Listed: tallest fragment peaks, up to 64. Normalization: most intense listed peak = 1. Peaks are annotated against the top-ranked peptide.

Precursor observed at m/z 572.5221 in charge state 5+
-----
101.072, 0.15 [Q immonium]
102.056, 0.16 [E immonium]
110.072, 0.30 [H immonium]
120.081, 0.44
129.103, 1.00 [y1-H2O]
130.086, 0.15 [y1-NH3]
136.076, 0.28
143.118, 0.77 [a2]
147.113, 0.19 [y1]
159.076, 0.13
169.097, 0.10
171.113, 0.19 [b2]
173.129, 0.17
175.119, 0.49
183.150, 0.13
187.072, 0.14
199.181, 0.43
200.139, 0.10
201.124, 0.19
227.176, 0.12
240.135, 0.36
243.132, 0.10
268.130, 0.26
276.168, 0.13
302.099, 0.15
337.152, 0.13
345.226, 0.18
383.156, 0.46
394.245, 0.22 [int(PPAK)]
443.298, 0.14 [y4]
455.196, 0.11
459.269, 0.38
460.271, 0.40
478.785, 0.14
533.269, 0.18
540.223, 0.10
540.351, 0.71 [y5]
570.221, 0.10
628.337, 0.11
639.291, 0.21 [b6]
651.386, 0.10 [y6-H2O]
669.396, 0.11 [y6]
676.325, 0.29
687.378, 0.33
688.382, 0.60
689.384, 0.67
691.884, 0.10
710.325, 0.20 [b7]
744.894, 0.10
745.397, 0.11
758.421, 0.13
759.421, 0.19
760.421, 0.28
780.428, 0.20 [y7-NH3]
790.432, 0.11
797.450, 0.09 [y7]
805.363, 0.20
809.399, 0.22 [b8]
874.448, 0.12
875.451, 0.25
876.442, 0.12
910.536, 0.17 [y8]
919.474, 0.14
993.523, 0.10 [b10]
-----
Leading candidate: AVEMHAAVIAAVKPLSSSSVLQEPPAKK
Posterior probability: 90%
Lower-ranked matches: none found
Modifications: none
Calculated monoisotopic mass: 2857.5735 Da
Protein match: Zinc finger CCCH domain-containing protein 11A (ZC3H11A, O75152)
Precursor neutral mass: 2857.574 Da
Order not fixed by the main ion series: A1-V2, E3-A6, I9-A10, A11-V20, P25-K27

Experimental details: Sampled organism(s): Homo sapiens. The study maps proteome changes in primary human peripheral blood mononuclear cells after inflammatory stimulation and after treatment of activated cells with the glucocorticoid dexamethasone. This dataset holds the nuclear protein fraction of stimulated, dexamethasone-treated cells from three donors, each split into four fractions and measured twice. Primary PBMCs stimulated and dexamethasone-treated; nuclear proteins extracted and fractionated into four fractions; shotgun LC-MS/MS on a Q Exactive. Sample conditions: material: peripheral blood mononuclear cells; treatment: inflammatory stimulation plus dexamethasone; extract: nuclear proteins; method: Q Exactive LC-MS/MS. Proteins were digested with trypsin. Fragment ions were generated by HCD.